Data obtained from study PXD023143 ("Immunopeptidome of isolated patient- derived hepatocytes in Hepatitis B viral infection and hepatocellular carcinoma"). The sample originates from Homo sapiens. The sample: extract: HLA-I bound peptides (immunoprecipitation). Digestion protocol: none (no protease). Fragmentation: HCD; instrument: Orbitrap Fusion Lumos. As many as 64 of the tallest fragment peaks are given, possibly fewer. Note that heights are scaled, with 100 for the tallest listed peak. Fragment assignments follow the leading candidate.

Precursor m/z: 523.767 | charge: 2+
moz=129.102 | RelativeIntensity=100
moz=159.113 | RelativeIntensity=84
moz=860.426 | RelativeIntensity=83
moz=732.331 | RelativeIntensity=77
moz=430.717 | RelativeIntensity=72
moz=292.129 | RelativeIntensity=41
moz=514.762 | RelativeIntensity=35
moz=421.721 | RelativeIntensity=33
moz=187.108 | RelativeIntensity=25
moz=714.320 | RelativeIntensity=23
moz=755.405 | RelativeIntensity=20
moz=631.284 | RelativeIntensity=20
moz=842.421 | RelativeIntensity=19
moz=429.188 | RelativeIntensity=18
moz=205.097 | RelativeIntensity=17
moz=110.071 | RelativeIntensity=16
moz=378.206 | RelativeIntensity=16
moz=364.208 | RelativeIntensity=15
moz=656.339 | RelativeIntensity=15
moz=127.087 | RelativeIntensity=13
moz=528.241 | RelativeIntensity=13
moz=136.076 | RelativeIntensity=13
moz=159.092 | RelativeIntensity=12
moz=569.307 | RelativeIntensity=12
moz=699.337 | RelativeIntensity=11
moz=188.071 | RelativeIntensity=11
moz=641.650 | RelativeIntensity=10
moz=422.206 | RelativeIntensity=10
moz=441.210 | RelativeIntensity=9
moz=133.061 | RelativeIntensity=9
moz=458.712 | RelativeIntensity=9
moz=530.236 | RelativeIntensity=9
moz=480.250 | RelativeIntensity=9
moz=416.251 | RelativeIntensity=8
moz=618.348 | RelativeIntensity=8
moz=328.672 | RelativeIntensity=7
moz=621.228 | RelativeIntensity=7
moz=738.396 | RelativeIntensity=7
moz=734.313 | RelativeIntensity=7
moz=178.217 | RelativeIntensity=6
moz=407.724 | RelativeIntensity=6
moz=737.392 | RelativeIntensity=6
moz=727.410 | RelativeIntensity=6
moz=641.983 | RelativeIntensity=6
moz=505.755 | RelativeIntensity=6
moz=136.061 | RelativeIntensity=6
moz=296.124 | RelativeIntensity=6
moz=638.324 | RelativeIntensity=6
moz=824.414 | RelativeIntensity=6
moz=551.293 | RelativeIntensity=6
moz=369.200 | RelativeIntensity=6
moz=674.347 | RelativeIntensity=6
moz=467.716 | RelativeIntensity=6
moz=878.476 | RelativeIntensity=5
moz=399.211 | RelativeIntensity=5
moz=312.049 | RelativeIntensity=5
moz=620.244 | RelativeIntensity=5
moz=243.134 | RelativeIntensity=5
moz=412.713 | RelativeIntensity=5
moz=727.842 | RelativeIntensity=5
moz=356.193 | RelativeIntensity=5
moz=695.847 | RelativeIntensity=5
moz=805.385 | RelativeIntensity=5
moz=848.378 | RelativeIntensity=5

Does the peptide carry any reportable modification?
No, none.

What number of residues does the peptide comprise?
The peptide is 9 residues long.

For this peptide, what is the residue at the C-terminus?
W, tryptophan.

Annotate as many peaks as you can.
205.097 = y(1) +W | 292.129 = y(2) +S | 429.188 = y(3) +H | 530.236 = y(4) +T | 631.284 = y(5) +T | 732.331 = y(6) +T | 860.426 = y(7) +K | 430.717 = y(7)²⁺ | 480.250 = y(8)²⁺ +V | 187.108 = b(2) +SV | 416.251 = b(4) +KT | 618.348 = b(6) +TT | 755.405 = b(7) +H | 378.206 = b(7)²⁺ | 421.721 = b(8)²⁺ +S | 714.320 = y(6)-H2O | 422.206 = y(7)-NH3²⁺ | 737.392 = b(7)-H2O | 369.200 = b(7)-H2O²⁺ | 412.713 = b(8)-H2O²⁺ | 159.113 = a(2) | 727.410 = a(7) | 514.762 = precursor-H2O²⁺ | 441.210 = TTTH internal | 110.071 = Imm-H | 159.092 = Imm-W

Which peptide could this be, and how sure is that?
{"SVKTTTHSW": 0.99}

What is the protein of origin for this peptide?
Forkhead box protein O1 (FOXO1, Q12778), residues 644 to 652.

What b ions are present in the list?
b2, b4, b6, b7 and b8.